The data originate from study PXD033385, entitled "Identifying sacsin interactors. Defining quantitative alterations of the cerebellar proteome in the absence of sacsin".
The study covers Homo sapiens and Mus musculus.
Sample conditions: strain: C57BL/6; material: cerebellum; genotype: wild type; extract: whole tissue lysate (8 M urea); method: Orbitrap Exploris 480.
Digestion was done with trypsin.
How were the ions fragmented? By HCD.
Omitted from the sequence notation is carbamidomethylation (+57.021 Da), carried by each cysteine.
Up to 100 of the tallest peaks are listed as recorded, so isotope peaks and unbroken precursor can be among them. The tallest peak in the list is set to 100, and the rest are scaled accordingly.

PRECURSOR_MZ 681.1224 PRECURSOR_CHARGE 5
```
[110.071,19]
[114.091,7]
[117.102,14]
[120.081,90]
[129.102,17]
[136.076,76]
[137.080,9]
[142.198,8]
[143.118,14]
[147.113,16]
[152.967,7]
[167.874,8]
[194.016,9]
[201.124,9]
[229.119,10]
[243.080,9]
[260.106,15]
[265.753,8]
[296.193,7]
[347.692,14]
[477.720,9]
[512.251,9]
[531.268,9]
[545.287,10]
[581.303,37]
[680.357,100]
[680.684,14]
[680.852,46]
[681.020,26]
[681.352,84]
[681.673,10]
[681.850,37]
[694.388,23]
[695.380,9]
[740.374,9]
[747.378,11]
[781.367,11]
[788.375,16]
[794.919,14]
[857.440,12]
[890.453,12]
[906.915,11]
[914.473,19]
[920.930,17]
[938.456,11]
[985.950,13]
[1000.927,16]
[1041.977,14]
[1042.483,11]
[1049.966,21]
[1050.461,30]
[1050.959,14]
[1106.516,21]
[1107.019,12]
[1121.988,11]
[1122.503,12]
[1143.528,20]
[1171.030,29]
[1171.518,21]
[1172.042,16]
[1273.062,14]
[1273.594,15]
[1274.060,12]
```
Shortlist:
* VCFQYMNRGDRWIQDEIEFGYIEAPHK (very likely, 90%)
Modifications: only the fixed ones; Calculated monoisotopic mass: 3400.5758 Da; Intensity explained: 42%; Backbone bonds with an ion: 9 of 26; Organism: Mus musculus; Neutral mass: 3400.576 Da; Order not shown by the fragments: V1-C2, F3-E16, E23-H26
Peak labels: 110.071 (immonium H); 120.081 (immonium F); 129.102 (y_1-18); 136.076 (immonium Y); 137.080 (immonium Y isotope); 147.113 (y_1); 260.106 (b_2); 347.692 (y_6(2+)); 531.268 (y_9(2+)); 581.303 (y_5); 694.388 (y_6); 857.440 (y_7); 914.473 (y_8); 1049.966 (b_16(2+)); 1050.461 (b_16(2+) isotope); 1050.959 (b_16(2+) 2nd isotope); 1106.516 (b_17(2+)); 1107.019 (b_17(2+) isotope); 1143.528 (y_19-17(2+)); 1171.030 (b_18(2+)); 1273.062 (b_20(2+))